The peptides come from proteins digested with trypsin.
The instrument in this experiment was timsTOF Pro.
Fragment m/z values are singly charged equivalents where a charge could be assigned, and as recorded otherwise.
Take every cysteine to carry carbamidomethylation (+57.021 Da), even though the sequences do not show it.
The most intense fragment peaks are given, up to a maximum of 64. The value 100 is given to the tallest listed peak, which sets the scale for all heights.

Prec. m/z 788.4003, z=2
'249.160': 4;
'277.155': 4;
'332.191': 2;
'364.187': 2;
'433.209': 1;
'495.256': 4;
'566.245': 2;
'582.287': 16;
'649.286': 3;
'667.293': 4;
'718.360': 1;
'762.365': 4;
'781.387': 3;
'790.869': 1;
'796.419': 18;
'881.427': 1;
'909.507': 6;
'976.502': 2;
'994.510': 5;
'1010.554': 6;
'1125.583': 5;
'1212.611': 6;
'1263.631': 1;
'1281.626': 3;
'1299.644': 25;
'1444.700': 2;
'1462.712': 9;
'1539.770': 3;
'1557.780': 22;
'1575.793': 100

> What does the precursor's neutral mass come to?
A neutral mass of 1574.786 Da follows from (m/z − 1.00728) × 2.

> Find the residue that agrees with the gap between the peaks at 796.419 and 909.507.
The peaks are 113.088 apart, matching leucine or isoleucine (L/I) with residue mass 113.084.

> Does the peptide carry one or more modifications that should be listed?
The answer is yes: hydroxyisobutyrylation on K8.

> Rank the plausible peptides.
IYSSDTIK[+86.0368]SYQGK
Estimated confidence: 0.90

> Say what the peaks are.
332.191 -> y3, 495.256 -> y4, 582.287 -> y5, 796.419 -> y6, 909.507 -> y7, 1010.554 -> y8, 1125.583 -> y9, 1212.611 -> y10, 1299.644 -> y11, 1462.712 -> y12, 277.155 -> b2, 364.187 -> b3, 566.245 -> b5, 667.293 -> b6, 994.510 -> b8, 1281.626 -> y11-H2O, 1444.700 -> y12-H2O, 433.209 -> b4-H2O, 649.286 -> b6-H2O, 762.365 -> b7-H2O, 976.502 -> b8-H2O, 249.160 -> a2, 1575.793 -> precursor

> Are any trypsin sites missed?
No.